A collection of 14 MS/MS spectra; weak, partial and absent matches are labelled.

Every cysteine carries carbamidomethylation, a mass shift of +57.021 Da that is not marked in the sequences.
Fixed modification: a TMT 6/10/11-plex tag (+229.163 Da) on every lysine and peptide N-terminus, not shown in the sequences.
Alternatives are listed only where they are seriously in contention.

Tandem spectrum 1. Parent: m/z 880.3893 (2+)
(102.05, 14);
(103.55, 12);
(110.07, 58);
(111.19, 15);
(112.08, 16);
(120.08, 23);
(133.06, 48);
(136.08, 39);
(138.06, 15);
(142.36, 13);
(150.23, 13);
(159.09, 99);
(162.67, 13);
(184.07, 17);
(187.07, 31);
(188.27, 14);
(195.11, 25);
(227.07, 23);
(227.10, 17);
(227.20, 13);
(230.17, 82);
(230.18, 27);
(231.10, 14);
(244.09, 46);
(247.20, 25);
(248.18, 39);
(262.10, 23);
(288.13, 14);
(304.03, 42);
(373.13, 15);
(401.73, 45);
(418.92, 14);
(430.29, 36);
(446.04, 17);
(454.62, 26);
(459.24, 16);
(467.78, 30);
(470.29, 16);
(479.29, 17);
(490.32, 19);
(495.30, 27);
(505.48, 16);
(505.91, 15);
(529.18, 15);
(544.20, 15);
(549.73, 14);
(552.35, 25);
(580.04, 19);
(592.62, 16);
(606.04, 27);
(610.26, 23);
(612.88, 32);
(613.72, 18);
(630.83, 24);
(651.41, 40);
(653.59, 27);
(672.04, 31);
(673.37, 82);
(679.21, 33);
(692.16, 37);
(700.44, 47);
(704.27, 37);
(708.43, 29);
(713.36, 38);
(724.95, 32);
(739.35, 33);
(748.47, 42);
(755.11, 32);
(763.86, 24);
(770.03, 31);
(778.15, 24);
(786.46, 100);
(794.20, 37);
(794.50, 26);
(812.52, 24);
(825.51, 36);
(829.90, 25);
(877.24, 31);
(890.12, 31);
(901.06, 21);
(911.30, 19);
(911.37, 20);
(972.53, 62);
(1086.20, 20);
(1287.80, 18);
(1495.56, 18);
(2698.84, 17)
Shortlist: no peptide assigned

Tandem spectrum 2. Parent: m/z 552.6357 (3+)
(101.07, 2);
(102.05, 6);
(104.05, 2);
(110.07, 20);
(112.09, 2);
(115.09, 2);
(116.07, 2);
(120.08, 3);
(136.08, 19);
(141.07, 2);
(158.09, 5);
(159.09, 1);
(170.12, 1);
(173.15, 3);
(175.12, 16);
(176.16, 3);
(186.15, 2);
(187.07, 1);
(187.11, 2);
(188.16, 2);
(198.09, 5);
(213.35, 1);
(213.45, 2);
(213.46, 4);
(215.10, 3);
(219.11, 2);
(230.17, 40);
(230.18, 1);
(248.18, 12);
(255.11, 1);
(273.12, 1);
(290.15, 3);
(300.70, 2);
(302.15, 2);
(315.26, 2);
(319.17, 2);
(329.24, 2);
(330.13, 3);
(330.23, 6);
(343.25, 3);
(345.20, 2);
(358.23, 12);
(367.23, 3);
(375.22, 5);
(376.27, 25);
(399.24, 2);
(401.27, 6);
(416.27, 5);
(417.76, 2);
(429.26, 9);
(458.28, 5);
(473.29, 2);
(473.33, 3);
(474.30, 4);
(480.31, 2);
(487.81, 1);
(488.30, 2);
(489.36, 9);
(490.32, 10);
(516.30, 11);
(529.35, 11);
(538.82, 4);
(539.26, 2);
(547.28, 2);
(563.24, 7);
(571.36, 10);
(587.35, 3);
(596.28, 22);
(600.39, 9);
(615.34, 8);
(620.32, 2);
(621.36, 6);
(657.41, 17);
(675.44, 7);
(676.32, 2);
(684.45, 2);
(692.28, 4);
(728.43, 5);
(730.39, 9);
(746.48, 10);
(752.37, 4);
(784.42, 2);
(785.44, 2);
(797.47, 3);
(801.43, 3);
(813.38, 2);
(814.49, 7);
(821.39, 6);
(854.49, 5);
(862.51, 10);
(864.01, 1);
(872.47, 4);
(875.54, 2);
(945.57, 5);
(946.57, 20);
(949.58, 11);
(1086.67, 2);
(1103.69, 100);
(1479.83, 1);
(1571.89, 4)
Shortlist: none found

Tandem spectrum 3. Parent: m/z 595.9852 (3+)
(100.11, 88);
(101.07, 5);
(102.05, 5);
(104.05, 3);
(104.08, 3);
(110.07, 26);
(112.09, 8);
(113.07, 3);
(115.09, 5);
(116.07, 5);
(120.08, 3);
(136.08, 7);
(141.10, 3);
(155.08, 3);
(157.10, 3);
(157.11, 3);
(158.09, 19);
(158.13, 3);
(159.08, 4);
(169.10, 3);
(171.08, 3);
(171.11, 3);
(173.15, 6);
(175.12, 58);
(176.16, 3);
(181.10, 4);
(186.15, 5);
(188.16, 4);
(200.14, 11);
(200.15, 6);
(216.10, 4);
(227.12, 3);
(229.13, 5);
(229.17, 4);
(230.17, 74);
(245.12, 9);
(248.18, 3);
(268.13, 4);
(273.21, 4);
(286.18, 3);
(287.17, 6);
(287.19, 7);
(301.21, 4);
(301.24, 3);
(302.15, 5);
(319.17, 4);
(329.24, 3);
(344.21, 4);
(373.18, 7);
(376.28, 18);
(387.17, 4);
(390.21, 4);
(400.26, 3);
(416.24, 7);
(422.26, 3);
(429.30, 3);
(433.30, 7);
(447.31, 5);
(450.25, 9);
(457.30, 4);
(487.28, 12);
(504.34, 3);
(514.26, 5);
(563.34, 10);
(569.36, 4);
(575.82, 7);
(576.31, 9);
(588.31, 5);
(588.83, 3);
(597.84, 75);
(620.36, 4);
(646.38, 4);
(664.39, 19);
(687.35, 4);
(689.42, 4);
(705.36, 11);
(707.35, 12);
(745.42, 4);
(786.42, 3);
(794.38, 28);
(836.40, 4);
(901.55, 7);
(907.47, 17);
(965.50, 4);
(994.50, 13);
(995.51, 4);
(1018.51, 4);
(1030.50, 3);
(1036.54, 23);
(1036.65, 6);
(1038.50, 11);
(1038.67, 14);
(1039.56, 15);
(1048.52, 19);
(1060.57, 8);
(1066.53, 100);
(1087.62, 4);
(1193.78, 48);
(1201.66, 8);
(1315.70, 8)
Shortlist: no peptide assigned

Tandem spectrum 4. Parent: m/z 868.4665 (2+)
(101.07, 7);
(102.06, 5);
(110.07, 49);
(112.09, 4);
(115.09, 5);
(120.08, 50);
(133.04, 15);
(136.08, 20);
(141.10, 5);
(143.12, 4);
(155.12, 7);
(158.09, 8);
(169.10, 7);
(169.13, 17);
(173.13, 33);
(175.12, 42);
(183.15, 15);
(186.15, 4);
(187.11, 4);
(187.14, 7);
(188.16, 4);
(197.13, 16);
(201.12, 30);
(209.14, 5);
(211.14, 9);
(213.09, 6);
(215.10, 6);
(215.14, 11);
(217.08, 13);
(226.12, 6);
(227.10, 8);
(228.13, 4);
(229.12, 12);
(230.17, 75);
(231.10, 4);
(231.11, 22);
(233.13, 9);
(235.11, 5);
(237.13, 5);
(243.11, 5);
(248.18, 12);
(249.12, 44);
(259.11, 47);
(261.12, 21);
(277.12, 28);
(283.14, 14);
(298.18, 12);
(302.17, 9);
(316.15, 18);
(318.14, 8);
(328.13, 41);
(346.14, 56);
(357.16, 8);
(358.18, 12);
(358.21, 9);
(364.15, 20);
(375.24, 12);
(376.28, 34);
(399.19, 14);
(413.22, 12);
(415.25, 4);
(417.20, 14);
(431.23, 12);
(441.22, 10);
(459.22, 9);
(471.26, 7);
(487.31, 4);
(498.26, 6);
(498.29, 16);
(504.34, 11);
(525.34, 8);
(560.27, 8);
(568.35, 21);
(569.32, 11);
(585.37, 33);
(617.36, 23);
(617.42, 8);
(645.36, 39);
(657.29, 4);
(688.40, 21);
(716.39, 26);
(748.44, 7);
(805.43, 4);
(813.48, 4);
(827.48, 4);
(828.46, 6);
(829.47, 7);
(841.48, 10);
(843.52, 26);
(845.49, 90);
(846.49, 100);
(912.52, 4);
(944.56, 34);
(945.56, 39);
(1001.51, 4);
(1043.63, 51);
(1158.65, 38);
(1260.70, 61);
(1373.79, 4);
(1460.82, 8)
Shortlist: not identified

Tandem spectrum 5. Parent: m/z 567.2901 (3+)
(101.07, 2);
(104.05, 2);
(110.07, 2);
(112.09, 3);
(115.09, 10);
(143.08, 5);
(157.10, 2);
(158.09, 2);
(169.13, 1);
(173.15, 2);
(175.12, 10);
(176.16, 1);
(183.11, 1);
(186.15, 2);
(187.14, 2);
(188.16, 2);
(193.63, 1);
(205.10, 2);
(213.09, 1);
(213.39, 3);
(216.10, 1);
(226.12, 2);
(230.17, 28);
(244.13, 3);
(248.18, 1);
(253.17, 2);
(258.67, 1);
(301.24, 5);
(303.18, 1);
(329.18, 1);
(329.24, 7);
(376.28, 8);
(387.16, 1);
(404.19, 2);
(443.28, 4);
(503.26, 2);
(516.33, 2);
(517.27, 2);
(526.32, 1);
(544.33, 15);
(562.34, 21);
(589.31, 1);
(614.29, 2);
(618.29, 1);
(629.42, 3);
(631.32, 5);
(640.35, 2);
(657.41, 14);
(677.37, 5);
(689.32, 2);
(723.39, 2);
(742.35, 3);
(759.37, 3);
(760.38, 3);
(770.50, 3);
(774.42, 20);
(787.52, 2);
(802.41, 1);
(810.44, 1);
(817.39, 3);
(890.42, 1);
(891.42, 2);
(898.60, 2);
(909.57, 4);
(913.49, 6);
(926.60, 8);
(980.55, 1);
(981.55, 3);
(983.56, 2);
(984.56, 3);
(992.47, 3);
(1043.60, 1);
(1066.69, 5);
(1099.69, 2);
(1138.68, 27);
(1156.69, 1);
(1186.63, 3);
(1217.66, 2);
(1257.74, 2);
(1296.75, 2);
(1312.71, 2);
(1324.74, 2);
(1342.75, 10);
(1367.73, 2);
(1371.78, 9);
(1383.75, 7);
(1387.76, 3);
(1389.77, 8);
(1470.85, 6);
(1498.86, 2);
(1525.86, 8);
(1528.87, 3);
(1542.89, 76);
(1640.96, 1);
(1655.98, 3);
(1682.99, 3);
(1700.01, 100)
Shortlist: unknown

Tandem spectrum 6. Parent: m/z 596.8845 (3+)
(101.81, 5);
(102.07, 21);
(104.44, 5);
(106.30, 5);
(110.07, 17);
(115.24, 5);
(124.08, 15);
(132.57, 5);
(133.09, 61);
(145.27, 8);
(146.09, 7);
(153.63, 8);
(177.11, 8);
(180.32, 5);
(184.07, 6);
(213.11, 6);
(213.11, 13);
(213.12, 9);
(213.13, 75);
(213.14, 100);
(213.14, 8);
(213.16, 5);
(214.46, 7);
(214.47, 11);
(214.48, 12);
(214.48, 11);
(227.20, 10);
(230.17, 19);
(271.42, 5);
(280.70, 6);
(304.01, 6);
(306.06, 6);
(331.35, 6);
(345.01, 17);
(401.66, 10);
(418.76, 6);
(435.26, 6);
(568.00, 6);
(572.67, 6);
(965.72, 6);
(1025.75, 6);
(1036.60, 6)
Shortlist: unassigned

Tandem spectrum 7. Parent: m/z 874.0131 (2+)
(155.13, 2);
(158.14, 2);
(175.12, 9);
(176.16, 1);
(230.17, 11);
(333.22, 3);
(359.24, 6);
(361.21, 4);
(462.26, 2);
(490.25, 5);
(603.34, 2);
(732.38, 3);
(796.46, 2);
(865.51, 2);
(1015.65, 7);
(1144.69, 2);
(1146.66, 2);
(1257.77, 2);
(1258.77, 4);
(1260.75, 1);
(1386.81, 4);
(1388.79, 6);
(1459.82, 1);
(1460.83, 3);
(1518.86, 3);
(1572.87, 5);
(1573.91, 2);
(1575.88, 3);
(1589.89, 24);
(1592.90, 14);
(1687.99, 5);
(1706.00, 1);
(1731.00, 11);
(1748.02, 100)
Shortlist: {"MELEGKLEALR": "99%"}
Bonds covered: 8 of 10
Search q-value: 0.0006
Stretches of unproven order: G5-K6, L7-E8
Annotation: {"230.17": "intact tag", "175.12": "y1", "1015.65": "y7", "1388.79": "b8", "359.24": "y3", "490.25": "b2", "1386.81": "y10", "361.21": "b1", "732.38": "b4", "333.22": "a1", "1146.66": "b6", "603.34": "b3", "1144.69": "y8", "1257.77": "y9", "462.26": "a2", "1459.82": "b9"}

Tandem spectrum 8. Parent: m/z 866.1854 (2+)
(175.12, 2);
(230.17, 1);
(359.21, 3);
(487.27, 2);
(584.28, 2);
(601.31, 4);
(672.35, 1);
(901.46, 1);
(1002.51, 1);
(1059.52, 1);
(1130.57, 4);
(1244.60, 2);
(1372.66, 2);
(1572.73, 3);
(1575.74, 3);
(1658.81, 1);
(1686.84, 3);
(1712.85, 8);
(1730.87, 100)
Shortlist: not identified

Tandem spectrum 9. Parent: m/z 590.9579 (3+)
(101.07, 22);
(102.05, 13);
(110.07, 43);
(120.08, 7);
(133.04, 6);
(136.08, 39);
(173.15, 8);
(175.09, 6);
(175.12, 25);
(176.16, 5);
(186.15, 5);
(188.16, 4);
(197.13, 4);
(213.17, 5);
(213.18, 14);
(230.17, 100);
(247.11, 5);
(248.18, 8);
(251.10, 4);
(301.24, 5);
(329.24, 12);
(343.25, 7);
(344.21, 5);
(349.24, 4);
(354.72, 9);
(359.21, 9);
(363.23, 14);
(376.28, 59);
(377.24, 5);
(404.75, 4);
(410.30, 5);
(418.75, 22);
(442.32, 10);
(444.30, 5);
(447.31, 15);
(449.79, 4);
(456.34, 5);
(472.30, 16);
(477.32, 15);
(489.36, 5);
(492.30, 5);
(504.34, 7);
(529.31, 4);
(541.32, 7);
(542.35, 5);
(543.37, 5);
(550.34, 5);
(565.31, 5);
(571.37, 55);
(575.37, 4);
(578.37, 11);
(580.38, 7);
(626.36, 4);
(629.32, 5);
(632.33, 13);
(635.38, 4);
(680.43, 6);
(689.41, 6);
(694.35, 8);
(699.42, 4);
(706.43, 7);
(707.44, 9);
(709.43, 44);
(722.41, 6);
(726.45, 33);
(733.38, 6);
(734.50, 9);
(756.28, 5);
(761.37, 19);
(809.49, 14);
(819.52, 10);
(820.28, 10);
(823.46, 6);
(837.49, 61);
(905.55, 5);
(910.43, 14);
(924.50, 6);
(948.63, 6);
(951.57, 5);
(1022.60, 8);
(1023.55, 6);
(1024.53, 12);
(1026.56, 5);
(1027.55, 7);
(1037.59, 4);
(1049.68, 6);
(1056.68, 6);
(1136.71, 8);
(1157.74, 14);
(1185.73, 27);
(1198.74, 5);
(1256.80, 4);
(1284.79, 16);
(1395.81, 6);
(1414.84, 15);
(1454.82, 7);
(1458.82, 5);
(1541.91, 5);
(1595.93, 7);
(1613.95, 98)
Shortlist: no reliable match

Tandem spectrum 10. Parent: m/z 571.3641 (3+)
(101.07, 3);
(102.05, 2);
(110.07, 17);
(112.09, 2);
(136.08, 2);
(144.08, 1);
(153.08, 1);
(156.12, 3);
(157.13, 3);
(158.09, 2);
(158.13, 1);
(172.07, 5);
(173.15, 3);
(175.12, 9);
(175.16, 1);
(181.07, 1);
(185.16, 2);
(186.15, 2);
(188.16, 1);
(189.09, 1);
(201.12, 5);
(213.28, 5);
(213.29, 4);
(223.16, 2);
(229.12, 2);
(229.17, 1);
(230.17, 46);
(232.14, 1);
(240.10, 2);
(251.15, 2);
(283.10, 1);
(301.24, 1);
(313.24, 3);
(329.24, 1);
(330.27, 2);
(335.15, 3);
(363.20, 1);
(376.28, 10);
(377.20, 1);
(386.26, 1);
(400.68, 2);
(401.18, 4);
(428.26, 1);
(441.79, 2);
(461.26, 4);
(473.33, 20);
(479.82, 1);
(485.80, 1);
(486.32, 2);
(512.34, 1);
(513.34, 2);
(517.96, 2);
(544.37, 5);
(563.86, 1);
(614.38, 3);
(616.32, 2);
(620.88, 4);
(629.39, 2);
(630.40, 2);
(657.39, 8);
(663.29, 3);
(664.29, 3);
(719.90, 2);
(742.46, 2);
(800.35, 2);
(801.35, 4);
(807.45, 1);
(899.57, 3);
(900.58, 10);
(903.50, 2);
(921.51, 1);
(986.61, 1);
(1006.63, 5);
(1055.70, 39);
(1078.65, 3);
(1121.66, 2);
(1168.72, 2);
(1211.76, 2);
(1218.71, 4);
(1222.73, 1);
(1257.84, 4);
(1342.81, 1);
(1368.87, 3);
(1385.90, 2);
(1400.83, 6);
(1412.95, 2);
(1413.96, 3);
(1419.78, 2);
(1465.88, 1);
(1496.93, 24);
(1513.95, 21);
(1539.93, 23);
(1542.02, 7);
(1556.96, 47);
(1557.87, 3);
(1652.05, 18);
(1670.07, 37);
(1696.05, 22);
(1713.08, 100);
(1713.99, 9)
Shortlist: no peptide assigned

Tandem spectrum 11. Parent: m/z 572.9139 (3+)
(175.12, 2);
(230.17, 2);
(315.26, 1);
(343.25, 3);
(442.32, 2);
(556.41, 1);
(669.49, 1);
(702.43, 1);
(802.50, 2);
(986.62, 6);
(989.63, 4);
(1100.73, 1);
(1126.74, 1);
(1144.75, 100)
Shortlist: no reliable match

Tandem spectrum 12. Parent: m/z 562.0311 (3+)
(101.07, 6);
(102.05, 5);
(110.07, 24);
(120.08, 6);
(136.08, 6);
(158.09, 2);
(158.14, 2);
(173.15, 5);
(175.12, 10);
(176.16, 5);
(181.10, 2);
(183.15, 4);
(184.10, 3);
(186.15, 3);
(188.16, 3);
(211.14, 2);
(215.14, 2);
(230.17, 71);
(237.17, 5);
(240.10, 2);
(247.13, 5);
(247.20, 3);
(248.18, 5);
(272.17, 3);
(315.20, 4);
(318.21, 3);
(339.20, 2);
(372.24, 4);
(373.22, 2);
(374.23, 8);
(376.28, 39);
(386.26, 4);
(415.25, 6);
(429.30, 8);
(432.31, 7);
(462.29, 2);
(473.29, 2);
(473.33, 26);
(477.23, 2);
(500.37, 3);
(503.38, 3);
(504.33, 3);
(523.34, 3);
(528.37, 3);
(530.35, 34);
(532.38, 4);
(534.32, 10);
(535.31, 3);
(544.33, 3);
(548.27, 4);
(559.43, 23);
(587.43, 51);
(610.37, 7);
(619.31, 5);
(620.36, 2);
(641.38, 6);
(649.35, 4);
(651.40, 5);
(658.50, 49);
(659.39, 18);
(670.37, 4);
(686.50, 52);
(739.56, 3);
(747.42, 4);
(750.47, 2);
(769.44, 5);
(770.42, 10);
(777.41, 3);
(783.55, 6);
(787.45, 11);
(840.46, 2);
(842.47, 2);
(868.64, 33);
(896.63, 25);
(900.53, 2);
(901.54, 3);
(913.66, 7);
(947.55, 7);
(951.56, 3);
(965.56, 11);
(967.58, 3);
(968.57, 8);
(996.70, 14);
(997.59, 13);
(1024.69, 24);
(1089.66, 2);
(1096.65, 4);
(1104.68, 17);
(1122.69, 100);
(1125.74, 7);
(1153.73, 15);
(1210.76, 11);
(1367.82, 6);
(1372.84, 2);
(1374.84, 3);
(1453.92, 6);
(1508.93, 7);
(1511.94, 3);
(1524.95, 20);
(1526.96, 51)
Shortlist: not identified

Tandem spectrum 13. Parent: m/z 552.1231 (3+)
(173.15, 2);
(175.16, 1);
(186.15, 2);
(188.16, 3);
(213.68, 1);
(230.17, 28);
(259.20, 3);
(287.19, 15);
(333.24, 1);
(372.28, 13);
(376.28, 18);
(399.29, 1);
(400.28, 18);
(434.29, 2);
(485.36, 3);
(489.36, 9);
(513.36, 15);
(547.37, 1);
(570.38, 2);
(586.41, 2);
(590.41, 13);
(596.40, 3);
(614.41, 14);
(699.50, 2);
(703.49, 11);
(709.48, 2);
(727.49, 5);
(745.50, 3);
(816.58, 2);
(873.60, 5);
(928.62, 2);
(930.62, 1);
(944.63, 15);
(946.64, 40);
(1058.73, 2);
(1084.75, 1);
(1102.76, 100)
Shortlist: unknown

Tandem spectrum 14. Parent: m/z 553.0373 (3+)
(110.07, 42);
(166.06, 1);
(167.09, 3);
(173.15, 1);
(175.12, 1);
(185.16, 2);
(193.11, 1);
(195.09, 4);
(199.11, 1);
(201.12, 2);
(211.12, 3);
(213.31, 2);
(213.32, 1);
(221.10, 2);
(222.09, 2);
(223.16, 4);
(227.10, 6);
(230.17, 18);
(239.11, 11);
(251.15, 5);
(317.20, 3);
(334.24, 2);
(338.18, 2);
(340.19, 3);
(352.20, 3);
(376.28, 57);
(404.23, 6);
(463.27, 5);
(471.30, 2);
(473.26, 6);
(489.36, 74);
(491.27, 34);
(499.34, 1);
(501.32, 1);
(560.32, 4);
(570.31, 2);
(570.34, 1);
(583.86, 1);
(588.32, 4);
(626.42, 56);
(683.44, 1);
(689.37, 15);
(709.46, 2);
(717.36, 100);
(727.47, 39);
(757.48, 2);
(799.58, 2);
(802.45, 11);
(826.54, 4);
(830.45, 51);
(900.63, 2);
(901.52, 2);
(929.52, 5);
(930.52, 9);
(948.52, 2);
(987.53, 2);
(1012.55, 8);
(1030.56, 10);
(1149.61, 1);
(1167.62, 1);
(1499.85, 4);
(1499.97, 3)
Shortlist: {"VKLTPGVQK": "35%"}
Annotation: {"376.28": "y1", "230.17": "intact tag", "757.48": "y5", "900.63": "b4", "799.58": "b3", "499.34": "b5 2+"}

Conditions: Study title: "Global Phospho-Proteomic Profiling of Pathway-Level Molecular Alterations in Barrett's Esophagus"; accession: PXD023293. Taxon: Homo sapiens. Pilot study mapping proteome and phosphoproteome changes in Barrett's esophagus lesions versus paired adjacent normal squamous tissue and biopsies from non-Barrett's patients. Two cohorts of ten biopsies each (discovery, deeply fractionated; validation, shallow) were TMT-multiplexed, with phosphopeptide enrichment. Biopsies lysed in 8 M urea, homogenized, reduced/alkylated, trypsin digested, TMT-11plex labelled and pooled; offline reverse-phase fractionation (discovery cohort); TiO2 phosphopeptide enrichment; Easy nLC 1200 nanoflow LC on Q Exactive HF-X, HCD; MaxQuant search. Protein digestion was performed with trypsin. Measurements were performed with Q Exactive HF-X as the instrument. Processing: isotope clusters collapsed and converted to charge 1; other peaks left as measured.